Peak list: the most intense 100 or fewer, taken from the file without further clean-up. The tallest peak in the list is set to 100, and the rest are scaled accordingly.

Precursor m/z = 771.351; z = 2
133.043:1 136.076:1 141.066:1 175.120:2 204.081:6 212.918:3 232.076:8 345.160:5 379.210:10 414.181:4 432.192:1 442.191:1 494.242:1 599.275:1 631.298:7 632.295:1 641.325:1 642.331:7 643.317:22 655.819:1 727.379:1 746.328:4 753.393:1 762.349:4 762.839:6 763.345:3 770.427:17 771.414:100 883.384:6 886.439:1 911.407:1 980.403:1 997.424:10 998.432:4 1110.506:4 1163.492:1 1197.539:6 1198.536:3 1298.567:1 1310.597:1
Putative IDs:
1) C(+57.02)ALSINHDHDFGR	very strong
Mods: carbamidomethylation on C1 | Share of listed intensity explained: 39% | Bond coverage: 10 of 12 | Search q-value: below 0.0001 | From protein: Oxidoreductase, Gfo/Idh/MocA family (BruAb1_0236, Q57FE1) | Observed mass: 1540.687 Da
Explained peaks: 133.043 a1, 175.120 y1, 204.081 a2, 232.076 b2, 345.160 b3, 379.210 y3, 414.181 b4-H2O, 432.192 b4, 442.191 y7++, 494.242 y4, 599.275 y10++, 631.298 y5, 655.819 y11++, 746.328 y6, 762.349 precursor-H2O++, 762.839 precursor-NH3++, 763.345 precursor-NH3++ isotope, 883.384 y7, 911.407 b8, 980.403 y8-NH3, 997.424 y8, 998.432 y8 isotope, 1110.506 y9, 1163.492 b10, 1197.539 y10, 1198.536 y10 isotope

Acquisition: The material is from Brucella abortus. Experimental condition: strain: 104-M; material: cells. Protein cleavage by trypsin. What were the spectra measured on? Q Exactive.